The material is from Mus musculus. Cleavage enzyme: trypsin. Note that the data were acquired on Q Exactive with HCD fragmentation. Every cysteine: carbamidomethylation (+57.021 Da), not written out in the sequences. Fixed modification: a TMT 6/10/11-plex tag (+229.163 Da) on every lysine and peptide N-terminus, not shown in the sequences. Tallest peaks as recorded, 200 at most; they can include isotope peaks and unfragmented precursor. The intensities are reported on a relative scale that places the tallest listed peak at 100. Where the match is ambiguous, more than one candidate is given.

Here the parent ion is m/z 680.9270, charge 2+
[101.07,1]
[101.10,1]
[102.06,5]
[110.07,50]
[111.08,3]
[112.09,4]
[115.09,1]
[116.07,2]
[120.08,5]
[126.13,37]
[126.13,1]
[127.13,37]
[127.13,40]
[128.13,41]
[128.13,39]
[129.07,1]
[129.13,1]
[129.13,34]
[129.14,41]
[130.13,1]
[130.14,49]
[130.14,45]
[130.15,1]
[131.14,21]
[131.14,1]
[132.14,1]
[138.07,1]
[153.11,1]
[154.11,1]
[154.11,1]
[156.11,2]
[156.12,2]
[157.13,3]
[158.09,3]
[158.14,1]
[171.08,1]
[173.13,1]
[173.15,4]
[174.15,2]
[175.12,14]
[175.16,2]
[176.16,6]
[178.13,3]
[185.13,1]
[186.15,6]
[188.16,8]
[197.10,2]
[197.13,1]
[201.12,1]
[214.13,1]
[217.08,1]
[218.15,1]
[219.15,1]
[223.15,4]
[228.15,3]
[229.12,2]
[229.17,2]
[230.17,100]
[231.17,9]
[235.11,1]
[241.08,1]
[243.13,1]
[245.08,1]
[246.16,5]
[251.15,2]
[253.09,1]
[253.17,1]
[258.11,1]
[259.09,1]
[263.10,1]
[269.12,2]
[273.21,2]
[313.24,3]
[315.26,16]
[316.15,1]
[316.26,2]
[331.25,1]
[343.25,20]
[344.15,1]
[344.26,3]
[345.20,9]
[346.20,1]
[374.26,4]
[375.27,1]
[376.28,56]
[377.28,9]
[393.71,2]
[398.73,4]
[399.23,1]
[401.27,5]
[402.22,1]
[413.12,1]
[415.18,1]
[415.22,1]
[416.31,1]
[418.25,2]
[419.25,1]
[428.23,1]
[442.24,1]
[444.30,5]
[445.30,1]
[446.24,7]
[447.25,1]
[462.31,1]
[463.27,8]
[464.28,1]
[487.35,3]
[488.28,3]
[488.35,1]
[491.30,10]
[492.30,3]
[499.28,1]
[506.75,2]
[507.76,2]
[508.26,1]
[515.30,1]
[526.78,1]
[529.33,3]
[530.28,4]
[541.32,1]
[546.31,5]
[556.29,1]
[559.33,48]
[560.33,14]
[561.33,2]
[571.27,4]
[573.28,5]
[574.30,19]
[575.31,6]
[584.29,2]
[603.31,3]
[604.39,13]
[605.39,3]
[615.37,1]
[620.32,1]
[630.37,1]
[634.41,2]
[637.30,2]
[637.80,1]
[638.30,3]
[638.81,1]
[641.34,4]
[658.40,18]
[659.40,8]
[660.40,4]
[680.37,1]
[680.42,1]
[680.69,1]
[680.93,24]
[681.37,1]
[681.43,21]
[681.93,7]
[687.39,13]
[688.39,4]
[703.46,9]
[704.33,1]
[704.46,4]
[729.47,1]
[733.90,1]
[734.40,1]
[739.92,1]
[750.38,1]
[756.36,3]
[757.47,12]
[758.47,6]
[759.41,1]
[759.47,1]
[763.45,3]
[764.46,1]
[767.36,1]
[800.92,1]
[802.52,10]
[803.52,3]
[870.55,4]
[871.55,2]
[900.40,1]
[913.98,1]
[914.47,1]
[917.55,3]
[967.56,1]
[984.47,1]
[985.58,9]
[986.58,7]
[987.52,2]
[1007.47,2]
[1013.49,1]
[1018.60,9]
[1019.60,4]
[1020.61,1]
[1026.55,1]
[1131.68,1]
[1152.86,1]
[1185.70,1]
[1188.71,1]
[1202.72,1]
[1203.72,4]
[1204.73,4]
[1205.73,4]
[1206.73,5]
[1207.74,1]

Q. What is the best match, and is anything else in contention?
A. ITDVVLDK
Conf.: near certain, 99%

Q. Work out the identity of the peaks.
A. 126.13 reporter, 126.13 reporter, 127.13 reporter, 127.13 reporter, 128.13 reporter, 128.13 reporter, 129.13 reporter, 129.13 reporter, 129.14 reporter, 130.13 reporter, 130.14 reporter, 130.14 reporter, 130.15 reporter, 131.14 reporter, 131.14 reporter, 132.14 reporter M+1, 230.17 tag ion, 231.17 tag ion M+1, 315.26 a1, 316.15 int(TDV), 316.26 a1 M+1, 343.25 b1, 344.26 b1 M+1, 376.28 y1, 377.28 y1 M+1, 415.22 int(TDVV), 416.31 a2, 444.30 b2, 445.30 b2 M+1, 491.30 y2, 492.30 y2 M+1, 541.32 b3-H2O, 559.33 b3, 560.33 b3 M+1, 561.33 b3 M+2, 604.39 y3, 605.39 y3 M+1, 658.40 b4, 659.40 b4 M+1, 660.40 b4 M+2, 680.93 precursor^2+, 681.43 precursor^2+ M+1, 681.93 precursor^2+ M+2, 703.46 y4, 704.46 y4 M+1, 729.47 a5, 757.47 b5, 758.47 b5 M+1, 759.47 b5 M+2, 802.52 y5, 803.52 y5 M+1, 870.55 b6, 871.55 b6 M+1, 917.55 y6, 967.56 b7-H2O, 985.58 b7, 986.58 b7 M+1, 1018.60 y7, 1019.60 y7 M+1, 1020.61 y7 M+2